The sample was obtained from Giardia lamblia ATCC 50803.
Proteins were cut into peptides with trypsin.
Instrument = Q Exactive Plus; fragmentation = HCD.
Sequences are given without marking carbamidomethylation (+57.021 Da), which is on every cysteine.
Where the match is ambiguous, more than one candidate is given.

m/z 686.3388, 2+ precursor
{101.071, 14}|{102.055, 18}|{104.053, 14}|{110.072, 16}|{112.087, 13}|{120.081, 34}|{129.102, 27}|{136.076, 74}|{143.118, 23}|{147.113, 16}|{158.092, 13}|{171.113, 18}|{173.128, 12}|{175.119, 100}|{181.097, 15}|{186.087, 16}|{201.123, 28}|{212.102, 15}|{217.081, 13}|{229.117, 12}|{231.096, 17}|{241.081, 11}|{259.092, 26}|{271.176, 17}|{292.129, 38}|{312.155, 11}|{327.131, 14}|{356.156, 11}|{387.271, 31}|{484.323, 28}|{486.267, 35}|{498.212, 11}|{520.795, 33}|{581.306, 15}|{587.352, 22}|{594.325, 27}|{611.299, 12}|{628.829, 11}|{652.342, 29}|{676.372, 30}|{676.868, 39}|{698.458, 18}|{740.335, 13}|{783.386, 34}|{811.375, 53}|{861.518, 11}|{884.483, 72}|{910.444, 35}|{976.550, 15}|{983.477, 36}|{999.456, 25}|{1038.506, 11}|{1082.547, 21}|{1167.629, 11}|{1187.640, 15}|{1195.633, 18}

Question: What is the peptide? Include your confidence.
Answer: AVYQVAELCYR - 0.99

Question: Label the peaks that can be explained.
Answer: y1 +R 175.119, y3 +CY 498.212, y4 +L 611.299, y5 +E 740.335, y6 +A 811.375, y7 +V 910.444, y8 +Q 1038.506, b2 +AV 171.113, y1-NH3 158.092, a2 143.118, imm(Q) 101.071, imm(E) 102.055, imm(R-NH3) 112.087, imm(Y) 136.076

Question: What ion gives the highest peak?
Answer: That's y1 at m/z 175.119, in other words the last residue (R), charge 1+.

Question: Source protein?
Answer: Type II inositol-1,4,5-trisphosphate 5-phosphatase (GL50803_0014787, A8BNM2, Giardia intestinalis), residues 334 to 344.

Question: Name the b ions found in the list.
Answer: b2.

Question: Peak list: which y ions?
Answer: y1, y3, y4, y5, y6, y7 and y8.